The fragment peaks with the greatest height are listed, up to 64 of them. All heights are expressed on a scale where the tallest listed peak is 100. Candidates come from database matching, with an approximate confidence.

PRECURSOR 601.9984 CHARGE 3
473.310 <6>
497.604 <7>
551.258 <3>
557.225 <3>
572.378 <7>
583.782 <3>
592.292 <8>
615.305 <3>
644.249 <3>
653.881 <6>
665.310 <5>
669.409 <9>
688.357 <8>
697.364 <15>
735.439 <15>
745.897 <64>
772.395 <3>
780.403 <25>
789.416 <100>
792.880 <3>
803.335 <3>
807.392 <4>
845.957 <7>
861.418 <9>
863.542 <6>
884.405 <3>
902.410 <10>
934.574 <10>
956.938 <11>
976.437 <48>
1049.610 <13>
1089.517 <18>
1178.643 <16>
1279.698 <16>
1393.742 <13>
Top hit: IISPNTEDAKYVINVK
Match confidence: 99%
Molecular formula: C81H134N20O26
Monoisotopic mass: 1802.9778 Da
Share of listed intensity explained: 68%
Bonds covered: 12 of 15
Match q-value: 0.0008
Protein's organism: Arabidopsis thaliana
Order not shown by the fragments: I13-K16
Interpreted peaks:
473.310 <6> [y4]
497.604 <7> [y13+++]
551.258 <3> [n/a]
557.225 <3> [internal PNTED]
572.378 <7> [y5]
583.782 <3> [n/a]
592.292 <8> [n/a]
615.305 <3> [n/a]
644.249 <3> [n/a]
653.881 <6> [n/a]
665.310 <5> [n/a]
669.409 <9> [n/a]
688.357 <8> [y12-H2O++]
697.364 <15> [y12++]
735.439 <15> [y6]
745.897 <64> [y13++]
772.395 <3> [n/a]
780.403 <25> [y14-H2O++]
789.416 <100> [y14++]
792.880 <3> [n/a]
803.335 <3> [n/a]
807.392 <4> [n/a]
845.957 <7> [y15++]
861.418 <9> [n/a]
863.542 <6> [y7]
884.405 <3> [n/a]
902.410 <10> [n/a]
934.574 <10> [y8]
956.938 <11> [n/a]
976.437 <48> [n/a]
1049.610 <13> [y9]
1089.517 <18> [n/a]
1178.643 <16> [y10]
1279.698 <16> [y11]
1393.742 <13> [y12]

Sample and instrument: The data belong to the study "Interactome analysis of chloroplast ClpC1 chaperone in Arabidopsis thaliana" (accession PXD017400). Sample origin: Arabidopsis thaliana. Sample conditions: material: rosette leaf, StrepTactin affinity eluate. Digest: trypsin. Acquisition was done on Q Exactive.